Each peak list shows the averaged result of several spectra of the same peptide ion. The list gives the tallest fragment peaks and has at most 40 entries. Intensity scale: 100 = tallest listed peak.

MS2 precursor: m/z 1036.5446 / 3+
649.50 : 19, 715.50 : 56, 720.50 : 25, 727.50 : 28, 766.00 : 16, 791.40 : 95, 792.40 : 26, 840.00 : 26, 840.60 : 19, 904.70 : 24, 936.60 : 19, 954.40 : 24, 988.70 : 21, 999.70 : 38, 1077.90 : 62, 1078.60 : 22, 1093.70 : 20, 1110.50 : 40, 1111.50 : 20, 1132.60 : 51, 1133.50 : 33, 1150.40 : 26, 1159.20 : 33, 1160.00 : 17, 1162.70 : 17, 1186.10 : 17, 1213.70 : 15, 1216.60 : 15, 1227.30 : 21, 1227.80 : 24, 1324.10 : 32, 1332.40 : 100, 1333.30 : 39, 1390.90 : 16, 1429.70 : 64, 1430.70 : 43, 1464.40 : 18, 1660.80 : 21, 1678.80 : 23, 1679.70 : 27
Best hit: ESIDPIEAVRPAWLTPTVNNIAADLM[Oxidation]VR
Confidence in the match: good
Other candidates: -
Formula: C137H223N37O43S
Theoretical neutral mass: 3106.6121 Da
Source protein: Glycerol-3-phosphate acyltransferase (plsB, P0A7A7)
Annotation:
715.50,y13²⁺
720.50,y6
766.00,y14²⁺
791.40,y7
792.40,y7 13C
840.00,b15²⁺
954.40,b9
988.70,b18²⁺
999.70,y18²⁺
1077.90,y19²⁺
1093.70,b20-H2O²⁺
1110.50,b10
1111.50,b10 13C
1132.60,y10
1133.50,y10 13C
1159.20,b21²⁺
1162.70,y21²⁺
1186.10,b22-NH3²⁺ or b22-H2O²⁺
1227.30,y22²⁺
1332.40,y24²⁺
1429.70,y13
1430.70,y13 13C
1660.80,b15-H2O
1678.80,b15
1679.70,b15 13C

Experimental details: Material from Escherichia coli was analysed. The technique used to fragment the peptides was CID. Fragment masses are of low resolution, good to about 0.5 m/z.